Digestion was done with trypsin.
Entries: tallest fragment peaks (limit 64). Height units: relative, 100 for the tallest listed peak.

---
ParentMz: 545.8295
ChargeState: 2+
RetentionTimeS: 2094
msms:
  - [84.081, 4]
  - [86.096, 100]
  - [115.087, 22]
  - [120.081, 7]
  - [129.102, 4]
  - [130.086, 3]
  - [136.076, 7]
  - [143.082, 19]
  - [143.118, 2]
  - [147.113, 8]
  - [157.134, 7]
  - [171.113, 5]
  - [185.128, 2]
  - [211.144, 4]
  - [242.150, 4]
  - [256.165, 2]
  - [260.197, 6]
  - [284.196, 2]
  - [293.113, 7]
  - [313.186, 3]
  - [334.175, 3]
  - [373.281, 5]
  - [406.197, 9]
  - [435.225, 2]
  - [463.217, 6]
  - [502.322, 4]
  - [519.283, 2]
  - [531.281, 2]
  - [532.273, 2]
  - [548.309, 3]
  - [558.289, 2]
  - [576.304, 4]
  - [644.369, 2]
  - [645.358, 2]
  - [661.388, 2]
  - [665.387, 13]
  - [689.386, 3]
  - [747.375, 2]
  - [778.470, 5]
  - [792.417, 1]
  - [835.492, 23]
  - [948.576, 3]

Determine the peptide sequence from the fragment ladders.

With a charge of 2+, the precursor at m/z 545.8295 amounts to 1089.644 Da as a neutral molecule.

y ladder, starting at 19.018 for water plus a proton, read from the C-terminus:
y1 147.113: +128.095 = K
y2 260.197: +113.084 = L/I
y3 373.281: +113.084 = L/I
y4 502.322: +129.041 = E
y5 665.387: +163.065 = Y
y6 778.470: +113.083 = L/I
y7 835.492: +57.022 = G
y8 948.576: +113.084 = L/I
MH+ - last y ion: 142.08 = possibly A + A

b ions in order from the N-terminus, measured from a proton (1.007):
b2 143.082: +142.075 = possibly A + A
b3 256.165: +113.083 = L/I
b4 313.186: +57.021 = G

These singly charged ions give only part of the sequence: [142.075]LGLYELLK. Mass does not tell L from I, so L stands for either.

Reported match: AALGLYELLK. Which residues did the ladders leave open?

AA accounts for the 142.075 gap (calc. 142.074).
The whole peptide comes to 1089.643 Da, against 1089.644 measured.

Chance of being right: 0.99
Marked peaks: 86.10 immonium L/I, 835.49 y7, 115.09 a2, 143.08 b2, 665.39 y5, 406.20 int(LYE), 147.11 y1, 136.08 immonium Y, 293.11 int(YE), 157.13 int(AL-CO), 260.20 y2, 463.22 int(GLYE), 373.28 y3, 171.11 int(LG), 778.47 y6, 502.32 y4, 242.15 int(ALG), 84.08 immonium K-NH3, 129.10 y1-H2O, 130.09 y1-NH3, 948.58 y8, 313.19 b4, 334.18 int(GLY), 256.17 b3, 519.28 int(LYEL), 143.12 int(LG-CO), 185.13 int(AL), 284.20 int(LGL)